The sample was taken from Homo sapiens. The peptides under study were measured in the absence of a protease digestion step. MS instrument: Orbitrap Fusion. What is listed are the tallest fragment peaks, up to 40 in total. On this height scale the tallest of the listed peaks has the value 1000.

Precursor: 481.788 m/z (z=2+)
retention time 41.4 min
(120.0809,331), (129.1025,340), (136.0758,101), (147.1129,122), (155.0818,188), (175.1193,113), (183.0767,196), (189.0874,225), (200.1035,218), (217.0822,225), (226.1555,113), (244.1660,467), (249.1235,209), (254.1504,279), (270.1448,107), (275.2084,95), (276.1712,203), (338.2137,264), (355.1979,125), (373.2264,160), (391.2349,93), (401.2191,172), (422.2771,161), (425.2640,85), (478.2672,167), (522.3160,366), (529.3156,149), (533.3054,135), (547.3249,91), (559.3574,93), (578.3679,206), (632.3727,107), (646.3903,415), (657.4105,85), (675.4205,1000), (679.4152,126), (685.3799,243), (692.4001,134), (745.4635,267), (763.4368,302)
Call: SSLPGVFKK (0.99)
Modifications: none
Molecular formula: C45H75N11O12
Theoretical neutral mass: 961.5597 Da
Explained intensity: 40%
Species: Homo sapiens
Residues whose order the peaks leave open: S1-L3, G5-V6
Peak assignments: y1 = 147.1129, y2 = 275.2084, y3 = 422.2771, y5 = 578.3679, y6 = 675.4205, y6^2+ = 338.2137, y1-H2O = 129.1025, b3-H2O = 270.1448, int(PGV) = 254.1504, int(SLPG) = 355.1979, int(PGVF) = 401.2191, int(PGVFK) = 529.3156, F immonium = 120.0809
Probably co-isolated: AQATISFPK, 2+, precursor 481.77. Ions: b2 = 200.1035, y2 = 244.1660, y3 = 391.2349, y4 = 478.2672, y6 = 692.4001, y7 = 763.4368